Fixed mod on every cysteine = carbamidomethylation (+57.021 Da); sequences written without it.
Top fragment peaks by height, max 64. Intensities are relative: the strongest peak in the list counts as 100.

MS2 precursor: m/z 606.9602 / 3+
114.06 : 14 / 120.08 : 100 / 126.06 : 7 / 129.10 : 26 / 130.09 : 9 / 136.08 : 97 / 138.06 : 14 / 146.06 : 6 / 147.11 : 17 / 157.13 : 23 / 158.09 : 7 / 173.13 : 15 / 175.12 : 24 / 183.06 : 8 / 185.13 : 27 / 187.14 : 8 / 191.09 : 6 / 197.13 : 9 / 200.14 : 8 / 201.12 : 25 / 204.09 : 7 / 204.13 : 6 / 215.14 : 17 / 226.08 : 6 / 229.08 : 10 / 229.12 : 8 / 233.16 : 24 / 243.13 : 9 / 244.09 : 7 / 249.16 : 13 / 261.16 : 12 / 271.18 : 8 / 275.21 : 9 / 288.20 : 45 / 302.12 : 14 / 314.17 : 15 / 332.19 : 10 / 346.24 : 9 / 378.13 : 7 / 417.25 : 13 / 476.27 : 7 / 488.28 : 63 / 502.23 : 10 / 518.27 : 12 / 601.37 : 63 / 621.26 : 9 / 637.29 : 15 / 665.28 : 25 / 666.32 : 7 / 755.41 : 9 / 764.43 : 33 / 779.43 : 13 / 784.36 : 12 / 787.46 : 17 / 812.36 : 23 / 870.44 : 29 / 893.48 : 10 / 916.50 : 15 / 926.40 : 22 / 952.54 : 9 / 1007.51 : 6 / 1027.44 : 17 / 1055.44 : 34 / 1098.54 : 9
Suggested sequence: DRETYFNEYLAELR [99%]
Modifications: none
Calculated mass: 1817.8584 Da
Explained intensity: 59%
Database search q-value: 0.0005
From protein: Transcription elongation regulator 1 (LOC118278570, A0A9R0E6I0)
Taxon: Spodoptera frugiperda
Precursor neutral mass: 1817.859 Da
Order not fixed by the main ion series: D1-T4, Y5-F6
Peak annotations: Imm-F (120.08), Imm-Y (136.08), y4 (488.28), y5 (601.37), y2 (288.20), b8 (1055.44), y6 (764.43), internal LA (185.13), y1 (175.12), internal LA-CO (157.13), b6 (812.36), b7 (926.40), internal EL-CO (215.14), a8 (1027.44), internal LAE (314.17), y3 (417.25), a6 (784.36), b4 (502.23), y7 (893.48), internal EL (243.13), y2-NH3 (271.18), internal NE (244.09), y1-NH3 (158.09), internal NE-H2O (226.08), y8 (1007.51)

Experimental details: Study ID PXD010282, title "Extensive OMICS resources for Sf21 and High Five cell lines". The study covers Spodoptera frugiperda and Trichoplusia ni. Conditions of this sample: strain: Sf21; material: cells; extract: tryptic peptides, high pH reversed-phase prefractionated; method: MaxQuant Andromeda peak list, HCD FTMS. Proteolysis: trypsin. Charge deconvolution was applied to those fragments whose charge was readable.